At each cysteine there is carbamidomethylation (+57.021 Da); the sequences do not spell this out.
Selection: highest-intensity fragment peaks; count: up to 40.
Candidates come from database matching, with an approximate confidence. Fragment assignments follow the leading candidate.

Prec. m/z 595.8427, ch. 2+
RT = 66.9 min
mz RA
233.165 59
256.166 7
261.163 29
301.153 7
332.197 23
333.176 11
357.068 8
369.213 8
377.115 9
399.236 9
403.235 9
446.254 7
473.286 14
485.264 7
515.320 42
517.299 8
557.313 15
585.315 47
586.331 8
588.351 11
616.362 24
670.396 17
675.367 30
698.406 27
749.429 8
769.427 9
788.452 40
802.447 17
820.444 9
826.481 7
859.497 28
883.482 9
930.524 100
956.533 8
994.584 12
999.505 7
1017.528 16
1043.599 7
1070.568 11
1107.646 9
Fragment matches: 333.176 [y3 +ADK] | 446.254 [y4 +L] | 517.299 [y5 +A] | 675.367 [y7 +SA] | 788.452 [y8 +L] | 859.497 [y9 +A] | 930.524 [y10 +A] | 1043.599 [y11 +L] | 261.163 [b2 +FL] | 332.197 [b3 +A] | 403.235 [b4 +A] | 233.165 [a2] | 256.166 [int(LAA)]
Shortlist:
  FLAALSAALADK [99%]
Modified residues: none
Theoretical neutral mass: 1189.6707 Da
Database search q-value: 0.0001
Measured neutral mass: 1189.671 Da

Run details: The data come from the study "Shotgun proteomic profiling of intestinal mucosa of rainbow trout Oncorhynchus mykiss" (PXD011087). Organism of origin: Oncorhynchus mykiss. Recorded for this sample: material: posterior intestinal mucosa; treatment: Yersinia ruckeri biotype 1 (CSF007-82) bath exposure; time: 3 days post exposure; extract: FASP tryptic digest. Protein cleavage by trypsin. Tandem mass spectra were obtained on TripleTOF 5600.